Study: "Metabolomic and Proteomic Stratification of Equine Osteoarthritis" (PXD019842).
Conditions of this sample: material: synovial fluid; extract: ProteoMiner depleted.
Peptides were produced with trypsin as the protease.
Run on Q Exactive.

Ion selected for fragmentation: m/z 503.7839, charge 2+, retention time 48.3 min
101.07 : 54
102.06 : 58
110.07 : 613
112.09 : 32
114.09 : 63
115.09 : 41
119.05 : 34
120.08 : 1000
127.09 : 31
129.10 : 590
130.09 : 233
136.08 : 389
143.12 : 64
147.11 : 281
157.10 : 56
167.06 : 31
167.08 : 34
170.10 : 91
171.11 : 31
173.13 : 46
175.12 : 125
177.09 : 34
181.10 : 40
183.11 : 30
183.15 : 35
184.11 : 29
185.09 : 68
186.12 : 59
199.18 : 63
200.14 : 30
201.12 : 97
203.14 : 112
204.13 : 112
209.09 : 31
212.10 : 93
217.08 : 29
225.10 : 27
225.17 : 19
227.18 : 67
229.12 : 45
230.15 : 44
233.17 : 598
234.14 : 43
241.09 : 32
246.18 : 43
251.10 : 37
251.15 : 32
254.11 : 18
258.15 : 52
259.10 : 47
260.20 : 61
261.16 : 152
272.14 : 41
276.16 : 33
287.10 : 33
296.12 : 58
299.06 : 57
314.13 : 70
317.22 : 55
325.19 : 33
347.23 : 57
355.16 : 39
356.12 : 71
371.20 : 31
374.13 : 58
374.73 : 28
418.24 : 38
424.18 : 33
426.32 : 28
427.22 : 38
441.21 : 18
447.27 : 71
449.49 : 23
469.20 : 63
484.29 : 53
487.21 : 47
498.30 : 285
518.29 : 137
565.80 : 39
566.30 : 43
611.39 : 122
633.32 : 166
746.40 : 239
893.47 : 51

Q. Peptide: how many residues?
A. Peptide length = 9 residues.

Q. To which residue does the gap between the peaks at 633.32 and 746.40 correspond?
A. The spacing of 113.08 matches leucine or isoleucine (L/I), whose residue mass is 113.08.

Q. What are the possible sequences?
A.
1. LFLDGNSIK (confidence 99%)

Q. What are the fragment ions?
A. 120.08 imm. F, 233.17 a2, 129.10 y1-H2O, 147.11 y1, 746.40 y7, 130.09 y1-NH3, 633.32 y6, 261.16 b2, 518.29 y5, 260.20 y2, 374.13 int. DGNS, 347.23 y3, 893.47 y8, 259.10 int. GNS, 287.10 int. DGN, 241.09 int. GNS-H2O

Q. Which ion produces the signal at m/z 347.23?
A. m/z 347.23 is labelled y3, which refers to the last 3 residues (SIK), charge 1+.

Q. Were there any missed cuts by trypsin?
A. Missed cleavages: none.

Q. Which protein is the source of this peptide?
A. Carboxypeptidase N subunit 2 (CPN2, A0A9L0SFU2), residues 265 to 273.

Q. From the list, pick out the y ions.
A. y1, y2, y3, y5, y6, y7 and y8.